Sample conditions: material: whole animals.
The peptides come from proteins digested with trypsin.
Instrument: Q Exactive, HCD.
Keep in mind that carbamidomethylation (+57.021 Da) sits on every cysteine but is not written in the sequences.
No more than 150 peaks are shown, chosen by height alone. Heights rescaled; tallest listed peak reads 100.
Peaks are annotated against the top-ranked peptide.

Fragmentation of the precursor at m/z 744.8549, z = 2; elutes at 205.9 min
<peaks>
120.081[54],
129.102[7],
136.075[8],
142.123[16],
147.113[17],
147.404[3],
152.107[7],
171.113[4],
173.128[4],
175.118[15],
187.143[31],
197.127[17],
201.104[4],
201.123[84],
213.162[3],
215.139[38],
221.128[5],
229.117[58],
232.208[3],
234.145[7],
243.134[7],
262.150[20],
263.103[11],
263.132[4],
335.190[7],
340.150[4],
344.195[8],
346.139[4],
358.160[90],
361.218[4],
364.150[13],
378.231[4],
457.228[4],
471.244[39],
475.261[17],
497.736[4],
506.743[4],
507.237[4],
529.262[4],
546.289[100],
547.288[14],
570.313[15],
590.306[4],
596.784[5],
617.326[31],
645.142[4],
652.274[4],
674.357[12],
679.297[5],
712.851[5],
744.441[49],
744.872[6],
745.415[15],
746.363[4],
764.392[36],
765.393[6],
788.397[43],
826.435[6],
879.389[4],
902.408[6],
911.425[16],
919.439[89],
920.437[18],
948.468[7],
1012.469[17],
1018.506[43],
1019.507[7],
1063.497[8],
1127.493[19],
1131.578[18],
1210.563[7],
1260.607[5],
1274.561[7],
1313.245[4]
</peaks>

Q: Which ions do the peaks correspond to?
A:
147.113 y1 +K
234.145 y2 +S
335.190 y3 +T
546.289 y5 +PN
617.326 y6 +A
764.392 y7 +F
911.425 y8 +M(+15.99)
1012.469 y9 +T
506.743 y9(2+)
1127.493 y10 +D
1274.561 y11 +F
215.139 b2 +LT
129.102 y1-18
529.262 y5-17
497.736 y9-18(2+)
1063.497 y10-64
679.297 y12-18(2+)
197.127 b2-18
344.195 b3-18
187.143 a2
712.851 p-64(2+)
346.139 internal TFD-18
364.150 internal TFD
120.081 imm. F
547.288 y5 13C
765.393 y7 13C

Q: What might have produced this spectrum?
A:
  LTFDTM(+15.99)FAPNTSK 99%
Likely also present: DIELVMNQANVSR/2 at m/z 744.88, with y1 175.118, b2 229.117, y2 262.150, b3 358.160, y3 361.218, b4 471.244, y4 475.261, b5 570.313, y6 674.357, y7 788.397, y8 919.439, y9 1018.506